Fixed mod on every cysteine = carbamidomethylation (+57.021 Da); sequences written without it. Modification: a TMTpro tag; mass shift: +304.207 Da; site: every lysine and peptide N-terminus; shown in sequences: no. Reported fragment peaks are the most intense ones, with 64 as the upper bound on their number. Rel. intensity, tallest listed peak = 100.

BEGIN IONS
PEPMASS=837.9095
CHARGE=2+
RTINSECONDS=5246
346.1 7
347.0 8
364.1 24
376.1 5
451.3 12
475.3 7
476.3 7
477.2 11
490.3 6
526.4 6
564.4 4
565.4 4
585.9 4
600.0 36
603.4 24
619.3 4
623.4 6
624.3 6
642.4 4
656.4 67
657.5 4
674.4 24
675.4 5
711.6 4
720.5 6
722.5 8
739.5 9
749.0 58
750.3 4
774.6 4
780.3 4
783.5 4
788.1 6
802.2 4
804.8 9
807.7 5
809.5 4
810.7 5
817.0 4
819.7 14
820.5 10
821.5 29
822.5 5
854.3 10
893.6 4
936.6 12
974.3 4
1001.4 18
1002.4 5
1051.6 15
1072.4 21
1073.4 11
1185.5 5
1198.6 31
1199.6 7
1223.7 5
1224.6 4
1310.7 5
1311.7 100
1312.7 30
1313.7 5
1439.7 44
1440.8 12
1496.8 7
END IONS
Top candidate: GQIAFDDFIQGC
How sure: 0.99
Calculated mass: 1673.8044 Da; Mass error: +0.0 ppm; Share of listed intensity explained: 66%; Cleavages seen: 10 of 11; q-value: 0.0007; Source protein: Programmed cell death protein 6 (PDCD6, O75340); Measured neutral mass: 1673.804 Da; Residues the ladder does not order: G1-Q2
Peak labels: 1311.7 b9+; 656.4 b4-H2O+; 1439.7 b10+; 1198.6 b8+; 1312.7 b9+ 13C; 821.5 b5+; 603.4 b3+; 674.4 b4+; 364.1 y3+; 1072.4 y9+; 1001.4 y8+; 1051.6 b7+; 1440.8 b10+ 13C; 936.6 b6+; 477.2 y4+; 1073.4 y9+ 13C; 854.3 y7+; 739.5 y6+; 347.0 y3-NH3+; 1199.6 b8+ 13C; 1496.8 b11+; 346.1 y3-H2O+; 624.3 y5+; 490.3 b2+; 1002.4 y8+ 13C; 822.5 b5+ 13C; 675.4 b4+ 13C; 1185.5 y10+

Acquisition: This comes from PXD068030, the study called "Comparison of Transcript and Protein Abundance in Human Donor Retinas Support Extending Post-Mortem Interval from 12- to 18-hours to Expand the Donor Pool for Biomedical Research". The sample was taken from Homo sapiens. The sample: material: retina (macular punch inferior to fovea); mixed in multiplex: post-mortem interval 12 h and 18 h, 7 donors; fraction: high pH fraction 23% acetonitrile. The protease here was trypsin. Tandem mass spectra were obtained on Orbitrap Eclipse by means of CID fragmentation. Low-resolution MS/MS; allow 0.5 m/z on fragment masses.